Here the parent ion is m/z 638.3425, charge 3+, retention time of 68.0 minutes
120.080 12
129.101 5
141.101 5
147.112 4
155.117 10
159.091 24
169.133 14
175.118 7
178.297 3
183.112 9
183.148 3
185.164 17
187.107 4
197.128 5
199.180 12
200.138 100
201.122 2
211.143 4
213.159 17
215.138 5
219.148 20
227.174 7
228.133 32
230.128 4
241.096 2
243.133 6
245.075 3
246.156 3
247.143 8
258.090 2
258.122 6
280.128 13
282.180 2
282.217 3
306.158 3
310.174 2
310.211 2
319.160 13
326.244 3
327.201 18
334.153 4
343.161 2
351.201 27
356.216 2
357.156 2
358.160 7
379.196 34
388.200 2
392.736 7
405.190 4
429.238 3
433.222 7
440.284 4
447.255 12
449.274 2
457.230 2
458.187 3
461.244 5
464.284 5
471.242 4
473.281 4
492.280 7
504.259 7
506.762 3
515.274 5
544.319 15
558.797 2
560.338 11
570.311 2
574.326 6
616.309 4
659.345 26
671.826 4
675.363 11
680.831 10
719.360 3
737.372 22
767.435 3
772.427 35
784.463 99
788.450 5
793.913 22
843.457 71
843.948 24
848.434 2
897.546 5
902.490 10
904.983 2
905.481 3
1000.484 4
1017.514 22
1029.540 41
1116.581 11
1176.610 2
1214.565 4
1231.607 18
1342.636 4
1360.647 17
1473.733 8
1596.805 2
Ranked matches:
  NIVLLEDVDNLDIKGDK, probability 0.99
Formula: C83H141N21O30; Cleavages seen: 14 of 16; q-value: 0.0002; Neutral mass: 1912.006 Da
Peaks accounted for: y1 (147.112), y3 (319.160), y4 (447.255), y5 (560.338), y6 (675.363), y7 (788.450), y8 (902.490), y9 (1017.514), y10 (1116.581), y10^2+ (558.797), y11 (1231.607), y11^2+ (616.309), y12 (1360.647), y12^2+ (680.831), y13 (1473.733), y13^2+ (737.372), y14^2+ (793.913), b2 (228.133), b3 (327.201), b4 (440.284), y1-18 (129.101), y9-17 (1000.484), y12-18 (1342.636), y12-18^2+ (671.826), b3-17 (310.174), a2 (200.138), internal IV-28 (185.164), internal LL-28 (199.180), internal IV (213.159), internal LE-28 (215.138), internal LL (227.174), internal LE (243.133), internal ED (245.075), internal IVL (326.244), internal DNL (343.161), internal LLE (356.216), internal LED (358.160), internal LEDV (457.230), internal DNLD (458.187), internal LLED (471.242)
Another precursor seems to contribute: VFWALDANLAR/2 at m/z 638.34, with y1 (175.118), y2 (246.156), b2 (247.143), b3 (433.222), y4 (473.281), b4 (504.259), y5 (544.319), y6 (659.345), y7 (772.427), y9 (1029.540), y10 (1176.610)

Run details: Material from Methanococcus maripaludis was analysed. Experimental condition: material: Strep-Tactin affinity-purified protein complexes. Enzymatic digestion was performed using trypsin. Instrument: Orbitrap Fusion Lumos.